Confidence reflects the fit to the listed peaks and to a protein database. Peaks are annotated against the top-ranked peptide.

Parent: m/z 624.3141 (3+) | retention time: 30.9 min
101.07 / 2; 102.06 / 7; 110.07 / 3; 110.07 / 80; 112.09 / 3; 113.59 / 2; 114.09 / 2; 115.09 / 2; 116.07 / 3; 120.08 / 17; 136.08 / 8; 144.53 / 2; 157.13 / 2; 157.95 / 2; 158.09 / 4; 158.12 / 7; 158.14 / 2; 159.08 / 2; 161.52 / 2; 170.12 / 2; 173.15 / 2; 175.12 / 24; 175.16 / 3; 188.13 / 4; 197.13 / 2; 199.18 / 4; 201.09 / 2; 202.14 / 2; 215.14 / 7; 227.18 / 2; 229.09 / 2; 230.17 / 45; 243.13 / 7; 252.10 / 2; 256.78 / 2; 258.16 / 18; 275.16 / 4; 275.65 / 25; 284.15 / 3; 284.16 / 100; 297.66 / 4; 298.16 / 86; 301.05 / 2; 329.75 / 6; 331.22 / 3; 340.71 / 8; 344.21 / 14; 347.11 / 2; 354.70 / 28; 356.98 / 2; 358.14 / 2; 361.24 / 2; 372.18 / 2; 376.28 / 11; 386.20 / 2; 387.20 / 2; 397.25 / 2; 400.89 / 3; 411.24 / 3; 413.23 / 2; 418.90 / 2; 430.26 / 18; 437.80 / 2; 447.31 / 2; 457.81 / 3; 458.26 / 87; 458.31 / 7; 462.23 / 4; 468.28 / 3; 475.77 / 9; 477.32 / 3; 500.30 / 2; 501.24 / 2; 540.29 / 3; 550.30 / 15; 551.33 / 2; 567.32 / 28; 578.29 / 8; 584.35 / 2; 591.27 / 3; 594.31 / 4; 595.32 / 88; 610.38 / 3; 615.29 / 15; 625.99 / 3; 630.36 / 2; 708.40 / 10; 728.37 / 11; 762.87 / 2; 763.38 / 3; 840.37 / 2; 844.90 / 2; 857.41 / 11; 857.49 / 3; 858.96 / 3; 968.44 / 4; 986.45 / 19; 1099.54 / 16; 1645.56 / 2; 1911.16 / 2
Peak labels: b3 595.32; b2 458.26; b3^2 298.16; imm. H 110.07; tag ion 230.17; a3 567.32; b4^2 354.70; y1 175.12; y8-CH4SO 986.45; y2-CH4SO 258.16; a2 430.26; y9-CH4SO 1099.54; y5-CH4SO 615.29; b1 344.21; y6-CH4SO 728.37; y7-CH4SO 857.41; b4 708.40; b6^2 475.77; b3-NH3 578.29; int IE 243.13; imm. E 102.06; int IE-CO 215.14; y1-NH3 158.09; int LI-CO 199.18; b5^2 411.24; imm. R-NH3 112.09; b7^2 540.29; y4-CH4SO 501.24; int IEE 372.18; int NNE 358.14; int LI 227.18; y3-CH4SO 387.20; int NN 229.09
Possible peptides:
1) [TMT6plex]-NNHLIEEINNEM[Oxidation]R (0.98)
Chemical formula: C74[13C]4H128N23[15N]O27S
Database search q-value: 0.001
Organism: Mus musculus
Precursor neutral mass: 1869.920 Da
Order not shown by the fragments: I8-M12

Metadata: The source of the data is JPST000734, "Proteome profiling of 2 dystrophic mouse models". The analysed material came from Mus musculus. Sample details: strain: C57BL/6 background; material: tibialis anterior muscle; health: mixed: healthy and Duchenne muscular dystrophy models; multiplexed genotypes: wild type, mdx, mdx52 (3 mice each); fraction: IEF fraction 69. Cleaved with trypsin. Instrument and fragmentation method: Q Exactive, HCD.